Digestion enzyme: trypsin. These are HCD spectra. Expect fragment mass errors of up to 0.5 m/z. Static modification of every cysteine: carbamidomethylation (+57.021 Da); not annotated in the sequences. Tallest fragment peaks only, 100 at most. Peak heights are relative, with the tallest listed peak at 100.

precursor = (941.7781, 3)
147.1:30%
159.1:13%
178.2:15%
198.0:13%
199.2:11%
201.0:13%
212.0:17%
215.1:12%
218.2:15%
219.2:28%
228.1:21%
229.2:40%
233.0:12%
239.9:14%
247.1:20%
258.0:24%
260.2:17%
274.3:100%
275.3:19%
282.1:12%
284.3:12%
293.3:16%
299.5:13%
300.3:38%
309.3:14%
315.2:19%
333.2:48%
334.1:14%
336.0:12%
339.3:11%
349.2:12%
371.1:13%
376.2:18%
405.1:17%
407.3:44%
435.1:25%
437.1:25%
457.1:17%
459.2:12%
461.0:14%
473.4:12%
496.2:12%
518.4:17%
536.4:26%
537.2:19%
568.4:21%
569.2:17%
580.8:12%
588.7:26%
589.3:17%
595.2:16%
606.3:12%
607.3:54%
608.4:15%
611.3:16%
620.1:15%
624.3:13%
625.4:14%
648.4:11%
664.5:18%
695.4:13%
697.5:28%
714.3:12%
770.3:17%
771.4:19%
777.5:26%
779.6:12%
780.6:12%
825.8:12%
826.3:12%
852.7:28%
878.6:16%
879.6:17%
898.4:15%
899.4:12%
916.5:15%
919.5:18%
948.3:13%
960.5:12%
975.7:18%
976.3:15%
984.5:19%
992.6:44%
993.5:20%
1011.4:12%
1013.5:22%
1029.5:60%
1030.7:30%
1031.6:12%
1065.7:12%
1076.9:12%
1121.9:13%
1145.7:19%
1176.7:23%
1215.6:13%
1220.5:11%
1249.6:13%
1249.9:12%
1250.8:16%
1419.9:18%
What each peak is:
| m/z | ion |
|---|---|
| 274.3 | b2-H2O |
| 1029.5 | b8 |
| 607.3 | b5-NH3 |
| 333.2 | y5++ |
| 992.6 | y8 |
| 407.3 | y3 |
| 147.1 | y1 |
| 1030.7 | b8 M+1 |
| 852.7 | b14++ |
| 777.5 | y6 |
| 536.4 | y4 |
| 1176.7 | b9 |
| 993.5 | y8 M+1 |
| 664.5 | y5 |
| 1419.9 | y12 |
| 260.2 | y2 |
| 770.3 | b6-NH3 |
| 878.6 | y7 |
| 898.4 | b7-H2O or y15++ |
| 916.5 | b7 or b15++ |
| 608.4 | b5-NH3 M+1 |
| 624.3 | b5 |
| 1249.6 | y10 |
| 1011.4 | b8-H2O |
| 606.3 | b5-H2O |
Likeliest peptide: QYCGDYELFVEAVEQNTLQEFLK [secure]
PTMs: only the fixed ones | Formula: C127H187N29O42S | Matched intensity: 37% | Bond coverage: 14 of 22 | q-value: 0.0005 | Precursor neutral mass: 2822.312 Da | Peptide ends: one end was not made by the enzyme | Stretches of unproven order: Q1-D5, Y6-L8, V10-E11, A12-V13